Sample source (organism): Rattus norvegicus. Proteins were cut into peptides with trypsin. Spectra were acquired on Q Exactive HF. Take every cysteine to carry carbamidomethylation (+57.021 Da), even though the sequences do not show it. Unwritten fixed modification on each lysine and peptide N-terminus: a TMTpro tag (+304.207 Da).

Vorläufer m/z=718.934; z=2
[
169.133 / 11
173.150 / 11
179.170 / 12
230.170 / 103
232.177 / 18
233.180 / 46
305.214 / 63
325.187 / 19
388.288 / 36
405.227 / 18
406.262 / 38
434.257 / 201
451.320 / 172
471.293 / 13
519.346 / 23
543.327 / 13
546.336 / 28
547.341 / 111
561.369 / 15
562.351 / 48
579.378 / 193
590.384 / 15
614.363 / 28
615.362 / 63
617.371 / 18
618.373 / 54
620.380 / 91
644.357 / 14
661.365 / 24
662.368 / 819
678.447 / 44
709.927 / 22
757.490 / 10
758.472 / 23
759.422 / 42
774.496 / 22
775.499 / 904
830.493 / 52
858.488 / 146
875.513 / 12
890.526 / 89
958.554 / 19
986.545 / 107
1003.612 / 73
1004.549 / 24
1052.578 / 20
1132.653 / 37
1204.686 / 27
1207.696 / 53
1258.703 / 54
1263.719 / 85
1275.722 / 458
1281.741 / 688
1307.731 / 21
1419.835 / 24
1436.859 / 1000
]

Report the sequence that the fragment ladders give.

The 2+ precursor at m/z 718.934 corresponds to a neutral mass of 1435.853 Da.

Stepping through the y ions from the C-terminus, beginning from water plus a proton (19.018):
y1 451.320: +432.302 = K(+304.21)
y2 579.378: +128.058 = Q
y3 678.447: +99.069 = V
y4 775.499: +97.052 = P
y5 890.526: +115.027 = D
y6 1003.612: +113.086 = L/I
Last y -> MH+ (whole peptide): 433.25 = E with the terminal +304.21

b ions: N-terminus first, starting mass one proton (1.007):
b1 434.257: +433.250 = E with the terminal +304.21
b2 547.341: +113.084 = L/I
b3 662.368: +115.027 = D
b4 759.422: +97.054 = P
b5 858.488: +99.066 = V
b6 986.545: +128.057 = Q
From the last b ion up to MH+ less water: 432.31 = K(+304.21)

The matching peptide is ELDPVQK; 1435.853 Da is its calculated mass. The mass differences alone cannot distinguish L from I.

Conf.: 0.99
Assigned peaks: 305.214 -> intact tag | 325.187 -> internal PVQ | 406.262 -> a1 | 434.257 -> b1 | 451.320 -> y1 | 519.346 -> a2 | 547.341 -> b2 | 561.369 -> y2-H2O | 562.351 -> y2-NH3 | 579.378 -> y2 | 644.357 -> b3-H2O | 662.368 -> b3 | 678.447 -> y3 | 709.927 -> prec-H2O²⁺ | 757.490 -> y4-H2O | 758.472 -> y4-NH3 | 759.422 -> b4 | 775.499 -> y4 | 830.493 -> a5 | 858.488 -> b5 | 890.526 -> y5 | 958.554 -> a6 | 986.545 -> b6 | 1003.612 -> y6 | 1436.859 -> prec